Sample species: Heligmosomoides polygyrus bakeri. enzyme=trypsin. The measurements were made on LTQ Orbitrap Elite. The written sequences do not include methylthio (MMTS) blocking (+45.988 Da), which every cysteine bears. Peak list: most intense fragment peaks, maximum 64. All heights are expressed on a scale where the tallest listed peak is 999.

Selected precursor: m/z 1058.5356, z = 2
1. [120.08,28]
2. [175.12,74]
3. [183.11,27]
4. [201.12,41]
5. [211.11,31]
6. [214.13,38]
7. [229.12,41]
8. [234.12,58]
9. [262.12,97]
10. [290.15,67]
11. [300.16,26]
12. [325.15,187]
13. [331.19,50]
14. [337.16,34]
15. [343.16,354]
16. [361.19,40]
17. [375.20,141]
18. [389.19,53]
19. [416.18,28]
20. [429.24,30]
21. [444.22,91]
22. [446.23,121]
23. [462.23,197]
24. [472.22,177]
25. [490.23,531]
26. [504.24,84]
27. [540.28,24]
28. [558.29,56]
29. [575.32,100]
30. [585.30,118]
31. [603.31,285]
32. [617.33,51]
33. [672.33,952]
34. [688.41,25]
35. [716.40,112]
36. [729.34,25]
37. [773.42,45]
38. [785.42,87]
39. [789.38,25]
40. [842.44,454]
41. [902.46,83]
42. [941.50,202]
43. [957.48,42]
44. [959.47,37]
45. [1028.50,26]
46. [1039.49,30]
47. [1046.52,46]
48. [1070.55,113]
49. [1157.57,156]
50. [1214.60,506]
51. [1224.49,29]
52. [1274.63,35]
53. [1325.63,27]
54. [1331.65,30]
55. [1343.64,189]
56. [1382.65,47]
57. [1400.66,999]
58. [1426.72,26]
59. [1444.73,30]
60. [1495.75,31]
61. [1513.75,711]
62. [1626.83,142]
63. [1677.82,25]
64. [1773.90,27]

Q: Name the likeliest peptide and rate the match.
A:
1) EVNFILGEGSEVGLPEGVDR (firm)

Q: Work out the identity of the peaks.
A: immonium F (120.08), y1 (175.12), a2 (201.12), b2-H2O (211.11), b2 (229.12), internal-NF-CO (234.12), internal-NF (262.12), y2 (290.15), internal-LGE (300.16), b3-H2O (325.15), b3 (343.16), internal-VNF (361.19), internal-NFI (375.20), y4 (446.23), a4 (462.23), b4-H2O (472.22), b4 (490.23), b5-H2O (585.30), b5 (603.31), y6 (672.33), b6 (716.40), b7 (773.42), y7 (785.42), y8 (842.44), b8 (902.46), y9 (941.50), b9 (959.47), b10-H2O (1028.50), b10 (1046.52), y10 (1070.55), y11 (1157.57), y12 (1214.60), b12 (1274.63), y13-H2O (1325.63), b13 (1331.65), y13 (1343.64), y14-H2O (1382.65), y14 (1400.66), b14-H2O (1426.72), b14 (1444.73), y15-H2O (1495.75), y15 (1513.75), y16 (1626.83), y17 (1773.90)

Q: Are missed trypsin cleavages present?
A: No, none.